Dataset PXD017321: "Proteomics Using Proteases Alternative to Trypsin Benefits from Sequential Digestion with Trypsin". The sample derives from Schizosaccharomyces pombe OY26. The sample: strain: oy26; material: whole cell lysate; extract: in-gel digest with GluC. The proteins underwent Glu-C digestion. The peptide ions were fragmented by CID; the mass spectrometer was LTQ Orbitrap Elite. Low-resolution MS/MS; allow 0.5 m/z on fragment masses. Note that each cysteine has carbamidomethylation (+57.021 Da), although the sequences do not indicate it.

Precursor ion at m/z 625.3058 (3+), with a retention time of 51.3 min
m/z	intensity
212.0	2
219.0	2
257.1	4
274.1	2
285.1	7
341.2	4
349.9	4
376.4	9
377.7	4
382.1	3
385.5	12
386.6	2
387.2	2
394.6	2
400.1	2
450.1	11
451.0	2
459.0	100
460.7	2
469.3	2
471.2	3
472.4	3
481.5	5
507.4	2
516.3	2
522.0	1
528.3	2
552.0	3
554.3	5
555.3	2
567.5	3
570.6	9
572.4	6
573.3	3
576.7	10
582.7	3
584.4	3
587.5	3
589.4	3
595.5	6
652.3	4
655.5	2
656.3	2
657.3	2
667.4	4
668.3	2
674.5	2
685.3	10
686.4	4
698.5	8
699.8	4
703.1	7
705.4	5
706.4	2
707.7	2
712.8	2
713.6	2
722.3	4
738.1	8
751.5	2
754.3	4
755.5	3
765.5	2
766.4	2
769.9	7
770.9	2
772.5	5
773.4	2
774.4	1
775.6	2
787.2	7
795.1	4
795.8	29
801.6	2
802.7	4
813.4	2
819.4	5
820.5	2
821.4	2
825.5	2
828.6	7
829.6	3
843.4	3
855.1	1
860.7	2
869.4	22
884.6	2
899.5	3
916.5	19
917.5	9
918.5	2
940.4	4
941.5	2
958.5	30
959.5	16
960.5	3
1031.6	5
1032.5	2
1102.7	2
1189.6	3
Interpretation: HFDATLSADPNTRTKAE - 99%
Chemical formula: C79H124N24O29; Calculated monoisotopic mass: 1872.8966 Da; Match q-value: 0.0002; Protein's organism: Schizosaccharomyces pombe; Precursor neutral mass: 1872.896 Da; Residues the ladder does not order: T12-K15, A16-E17
Matched peaks: a_2 257.1, b_2 285.1, b_3-H2O 382.1, y_8-H2O(2+) or y_8-NH3(2+) 450.1, y_8(2+) 459.0, b_4 471.2, b_5-H2O 554.3, b_5-H2O iso1 555.3, b_16-H2O(3+) or b_16-NH3(3+) 570.6, b_5 572.4, b_5 iso1 573.3, y_11(2+) 595.5, b_6 685.3, b_6 iso1 686.4, y_6 705.4, y_6 iso1 706.4, y_14(2+) 738.1, b_7 772.5, b_7 iso1 773.4, y_15(2+) 795.8, y_7 819.4, y_7 iso1 820.5, b_15(2+) 828.6, b_8 843.4, y_16(2+) 869.4, y_8 916.5, y_8 iso1 917.5, b_9-H2O 940.4, b_9-H2O iso1 941.5, b_9 958.5, b_9 iso1 959.5, y_9 1031.6, y_9 iso1 1032.5, y_10 1102.7, y_11 1189.6